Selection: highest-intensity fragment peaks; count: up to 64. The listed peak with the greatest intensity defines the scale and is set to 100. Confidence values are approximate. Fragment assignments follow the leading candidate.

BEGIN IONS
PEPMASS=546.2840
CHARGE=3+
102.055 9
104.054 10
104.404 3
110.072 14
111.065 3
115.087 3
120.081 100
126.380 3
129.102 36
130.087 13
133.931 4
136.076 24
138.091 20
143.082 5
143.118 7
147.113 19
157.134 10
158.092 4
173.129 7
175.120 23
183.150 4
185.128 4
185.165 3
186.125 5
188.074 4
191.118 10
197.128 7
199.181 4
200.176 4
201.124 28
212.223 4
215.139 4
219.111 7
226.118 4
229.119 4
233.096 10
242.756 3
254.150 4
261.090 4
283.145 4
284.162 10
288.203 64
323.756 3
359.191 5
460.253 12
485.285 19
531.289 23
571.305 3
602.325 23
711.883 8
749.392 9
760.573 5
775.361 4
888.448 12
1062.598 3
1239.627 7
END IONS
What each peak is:
| m/z | ion |
|---|---|
| 175.12 | y1+ +R |
| 288.20 | y2+ +I |
| 460.25 | y4+ +GD |
| 531.29 | y5+ +A |
| 602.33 | y6+ +A |
| 749.39 | y7+ +F |
| 261.09 | b2+ +ME |
| 775.36 | b7+ |
| 888.45 | b8+ +I |
| 158.09 | y1-NH3+ |
| 233.10 | a2+ |
| 115.09 | AA-CO internal |
| 143.08 | AA internal |
| 191.12 | FA-CO internal |
| 201.12 | VE-CO internal |
| 219.11 | FA internal |
| 229.12 | VE internal |
| 359.19 | ETK internal |
| 102.06 | imm E |
| 104.05 | imm M |
| 120.08 | imm F |
Best hit: METKVEGIFAAGDIR (99%)
Modifications: none
Molecular formula: C71H117N19O23S
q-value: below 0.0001
Protein: Thioredoxin reductase (trxB, P80880)
Species: Bacillus subtilis
Precursor neutral mass: 1635.830 Da
Residues whose order the peaks leave open: M1-E2, T3-G7, G12-D13

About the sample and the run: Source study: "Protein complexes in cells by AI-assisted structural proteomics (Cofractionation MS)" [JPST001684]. The sample material stems from Bacillus subtilis subsp. subtilis str. 168. Conditions of this sample: strain: 168. The proteins were cleaved with trypsin. The experiment used Q Exactive as its mass spectrometer.